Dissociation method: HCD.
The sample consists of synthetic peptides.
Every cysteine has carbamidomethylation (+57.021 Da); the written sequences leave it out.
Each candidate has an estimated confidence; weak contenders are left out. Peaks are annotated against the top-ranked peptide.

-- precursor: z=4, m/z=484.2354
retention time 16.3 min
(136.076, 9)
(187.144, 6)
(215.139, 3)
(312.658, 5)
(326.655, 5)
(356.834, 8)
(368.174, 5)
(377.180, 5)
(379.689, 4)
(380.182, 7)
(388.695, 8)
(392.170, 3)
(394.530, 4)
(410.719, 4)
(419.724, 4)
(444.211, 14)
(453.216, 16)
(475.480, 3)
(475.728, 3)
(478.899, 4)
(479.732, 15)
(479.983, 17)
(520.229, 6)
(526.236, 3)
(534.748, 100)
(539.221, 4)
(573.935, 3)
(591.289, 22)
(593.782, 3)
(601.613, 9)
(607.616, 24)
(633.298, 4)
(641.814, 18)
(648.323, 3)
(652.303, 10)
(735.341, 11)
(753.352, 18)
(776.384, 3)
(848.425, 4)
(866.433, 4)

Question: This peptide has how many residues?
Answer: Peptide length = 16 residues.

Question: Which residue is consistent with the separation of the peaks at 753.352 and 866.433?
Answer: With a residue mass of 113.084, leucine or isoleucine (L/I) matches the gap of 113.081.

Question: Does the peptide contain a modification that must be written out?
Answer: None to report.

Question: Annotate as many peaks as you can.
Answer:
  392.170 y3 +CGR
  520.229 y4 +Q
  648.323 y5 +K
  776.384 y6 +Q
  388.695 y6++
  453.216 y7++ +E
  534.748 y8++ +Y
  356.834 y8+++
  591.289 y9++ +L
  394.530 y9+++
  641.814 y10++ +T
  573.935 y14+++
  607.616 y15+++ +T
  215.139 b2 +IT
  652.303 b6
  326.655 b6++
  753.352 b7 +T
  377.180 b7++
  866.433 b8 +L
  380.182 y6-NH3++
  444.211 y7-H2O++
  526.236 y8-NH3++
  633.298 y10-NH3++
  735.341 b7-H2O
  368.174 b7-H2O++
  848.425 b8-H2O
  187.144 a2
  479.732 precursor-H2O++++
  479.983 precursor-NH3++++
  136.076 imm(Y)

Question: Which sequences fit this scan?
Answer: ITHNGETLYEQKQCGR 0.99

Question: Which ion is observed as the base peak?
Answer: The m/z 534.748 peak is y8++, meaning the last 8 residues (YEQKQCGR), charge 2+.

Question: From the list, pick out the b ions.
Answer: b2, b6, b7 and b8.

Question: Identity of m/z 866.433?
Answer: For m/z 866.433, the assignment is b8: the first 8 residues (ITHNGETL), charge 1+.

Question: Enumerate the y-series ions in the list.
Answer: y3, y4, y5, y6, y7, y8, y9, y10, y14 and y15.